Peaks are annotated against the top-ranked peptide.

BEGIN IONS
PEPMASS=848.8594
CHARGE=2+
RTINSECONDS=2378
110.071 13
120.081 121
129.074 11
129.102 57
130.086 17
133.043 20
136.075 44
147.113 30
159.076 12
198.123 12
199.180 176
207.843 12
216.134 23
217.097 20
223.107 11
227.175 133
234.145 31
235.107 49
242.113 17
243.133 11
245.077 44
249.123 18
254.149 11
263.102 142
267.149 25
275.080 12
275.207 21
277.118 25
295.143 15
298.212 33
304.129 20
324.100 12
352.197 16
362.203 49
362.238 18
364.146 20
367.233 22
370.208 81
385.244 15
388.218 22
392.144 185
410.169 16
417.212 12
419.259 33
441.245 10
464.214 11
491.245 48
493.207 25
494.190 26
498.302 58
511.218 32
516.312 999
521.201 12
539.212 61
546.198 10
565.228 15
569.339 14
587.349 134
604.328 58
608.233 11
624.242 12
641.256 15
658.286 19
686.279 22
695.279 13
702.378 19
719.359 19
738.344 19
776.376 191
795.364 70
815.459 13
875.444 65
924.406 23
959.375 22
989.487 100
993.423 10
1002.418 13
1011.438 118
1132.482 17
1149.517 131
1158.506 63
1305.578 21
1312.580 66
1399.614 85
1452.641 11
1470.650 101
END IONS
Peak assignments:
- 120.081: Imm-F
- 129.102: y1-H2O
- 130.086: y1-NH3
- 147.113: y1
- 198.123: int(SK-H2O)
- 216.134: int(SK)
- 235.107: a2
- 242.113: int(PGS)
- 245.077: int(DE)
- 249.123: int(EF-CO)
- 263.102: b2
- 267.149: int(FF-CO)
- 275.207: y2
- 277.118: int(EF)
- 295.143: int(FF)
- 362.238: y3
- 364.146: a3
- 370.208: int(PGSK)
- 392.144: b3
- 419.259: y4
- 498.302: y5-H2O
- 511.218: a4
- 516.312: y5
- 521.201: b4-H2O
- 539.212: b4
- 569.339: y6-H2O
- 587.349: y6
- 658.286: a5
- 686.279: b5
- 738.344: y7
- 795.364: y8
- 924.406: y9
- 959.375: b8
- 993.423: y10-H2O
- 1011.438: y10
- 1158.506: y11
- 1305.578: y12
Possible sequences: {"FDEFFSEGC[+47.9847]APGSKK": 0.90}
PTMs: trioxidation on C9
Elemental formula: C74H105N17O27S
Calculated mass: 1695.7087 Da
Precursor error: -2.6 ppm
Bonds covered: 13 of 14
Source protein: Serotransferrin (TF, P02787)
Neutral mass: 1695.704 Da
Order not fixed by the main ion series: F1-D2

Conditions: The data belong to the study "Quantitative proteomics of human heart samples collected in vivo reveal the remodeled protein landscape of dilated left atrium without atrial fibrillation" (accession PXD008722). The sample is from Homo sapiens. Conditions of this sample: material: right atrium biopsy; clinical group: mitral valve regurgitation; fraction: 2. The digest was prepared with trypsin. Tandem mass spectra were obtained on Q Exactive by means of HCD fragmentation.